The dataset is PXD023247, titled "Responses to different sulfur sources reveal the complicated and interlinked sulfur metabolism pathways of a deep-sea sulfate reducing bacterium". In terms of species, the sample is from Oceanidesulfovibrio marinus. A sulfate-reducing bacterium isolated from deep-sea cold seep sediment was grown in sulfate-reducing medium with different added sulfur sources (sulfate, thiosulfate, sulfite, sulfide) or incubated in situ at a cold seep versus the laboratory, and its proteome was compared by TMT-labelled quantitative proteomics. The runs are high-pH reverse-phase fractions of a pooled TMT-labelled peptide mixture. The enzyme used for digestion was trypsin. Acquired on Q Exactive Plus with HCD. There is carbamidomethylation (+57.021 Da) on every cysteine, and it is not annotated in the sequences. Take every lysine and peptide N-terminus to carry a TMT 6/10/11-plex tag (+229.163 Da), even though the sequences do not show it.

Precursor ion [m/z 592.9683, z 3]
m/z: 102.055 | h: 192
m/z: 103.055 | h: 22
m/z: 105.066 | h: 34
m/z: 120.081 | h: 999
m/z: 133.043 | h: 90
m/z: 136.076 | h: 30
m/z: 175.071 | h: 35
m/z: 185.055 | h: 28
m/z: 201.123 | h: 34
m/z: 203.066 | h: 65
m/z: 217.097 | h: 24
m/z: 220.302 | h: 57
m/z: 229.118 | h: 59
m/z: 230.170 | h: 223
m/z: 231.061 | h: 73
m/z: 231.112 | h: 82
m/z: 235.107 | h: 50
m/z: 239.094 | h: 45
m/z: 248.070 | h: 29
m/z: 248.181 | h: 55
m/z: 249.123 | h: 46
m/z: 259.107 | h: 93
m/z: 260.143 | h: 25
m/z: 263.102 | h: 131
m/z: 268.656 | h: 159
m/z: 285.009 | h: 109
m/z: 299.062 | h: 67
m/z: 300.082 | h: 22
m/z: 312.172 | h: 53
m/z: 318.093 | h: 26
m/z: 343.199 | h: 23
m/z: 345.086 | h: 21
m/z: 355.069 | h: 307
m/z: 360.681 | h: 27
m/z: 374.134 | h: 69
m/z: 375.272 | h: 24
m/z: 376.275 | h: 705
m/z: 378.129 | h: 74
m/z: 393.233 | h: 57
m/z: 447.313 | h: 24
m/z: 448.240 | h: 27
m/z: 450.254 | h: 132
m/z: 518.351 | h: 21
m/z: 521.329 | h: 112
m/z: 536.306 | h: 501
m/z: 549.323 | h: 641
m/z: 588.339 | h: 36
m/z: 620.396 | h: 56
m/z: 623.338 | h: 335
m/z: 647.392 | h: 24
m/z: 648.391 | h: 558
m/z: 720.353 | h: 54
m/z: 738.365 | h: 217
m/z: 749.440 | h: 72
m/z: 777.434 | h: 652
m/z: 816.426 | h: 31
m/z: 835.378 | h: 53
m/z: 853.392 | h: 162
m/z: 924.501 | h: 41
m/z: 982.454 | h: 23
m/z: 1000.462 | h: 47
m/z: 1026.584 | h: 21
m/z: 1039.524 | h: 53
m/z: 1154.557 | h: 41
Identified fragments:
120.081  immonium F
376.275  y1
777.434  b5
549.323  b3
648.391  b4
536.306  y2
623.338  y3
230.170  whole tag
738.365  y4
102.055  immonium E
853.392  y5
268.656  y2^2
450.254  b2
263.102  internal FD
521.329  a3
133.043  immonium C(cam)
378.129  internal FDD
231.061  internal DD
749.440  a5
203.066  internal DS
229.118  internal VE
393.233  b1
620.396  a4
720.353  y4-H2O
312.172  y3^2
835.378  y5-H2O
1039.524  b7
235.107  internal FD-CO
1000.462  y6
1154.557  b8
924.501  b6
175.071  internal DS-CO
201.123  internal VE-CO
136.076  immonium Y
248.070  internal SC
185.055  internal DS-H2O
360.681  y4-H2O^2
318.093  internal DDS
260.143  y2-NH3^2
982.454  y6-H2O
300.082  internal DDS-H2O
Ranking:
* YGVVEFDDSCK (99%)
PTMs: only the fixed ones
Monoisotopic mass: 1775.8806 Da
Precursor mass error: +1.4 ppm
Explained intensity: 85%
Protein: Glucose-1-phosphate thymidylyltransferase (rfbA, A0A6P1ZM82)
Organism: Oceanidesulfovibrio marinus
Neutral mass: 1775.883 Da
Order not shown by the fragments: none